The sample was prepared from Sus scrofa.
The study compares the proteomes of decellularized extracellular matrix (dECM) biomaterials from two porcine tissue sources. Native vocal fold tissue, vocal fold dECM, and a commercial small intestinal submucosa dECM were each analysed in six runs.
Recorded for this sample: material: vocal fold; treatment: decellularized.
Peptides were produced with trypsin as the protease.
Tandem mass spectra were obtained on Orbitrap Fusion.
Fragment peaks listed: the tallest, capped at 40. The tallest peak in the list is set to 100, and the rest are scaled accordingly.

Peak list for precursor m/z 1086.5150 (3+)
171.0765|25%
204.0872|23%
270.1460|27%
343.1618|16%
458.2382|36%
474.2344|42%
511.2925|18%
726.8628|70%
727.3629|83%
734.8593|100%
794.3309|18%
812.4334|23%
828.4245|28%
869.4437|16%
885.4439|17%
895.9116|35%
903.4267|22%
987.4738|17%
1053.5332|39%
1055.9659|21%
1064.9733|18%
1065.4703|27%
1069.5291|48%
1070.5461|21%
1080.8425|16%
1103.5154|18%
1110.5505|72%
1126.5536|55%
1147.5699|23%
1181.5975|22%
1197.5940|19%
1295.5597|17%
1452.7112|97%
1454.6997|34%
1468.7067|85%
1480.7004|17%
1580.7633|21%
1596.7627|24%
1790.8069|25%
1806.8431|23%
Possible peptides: no peptide assigned
Observed mass: 3256.523 Da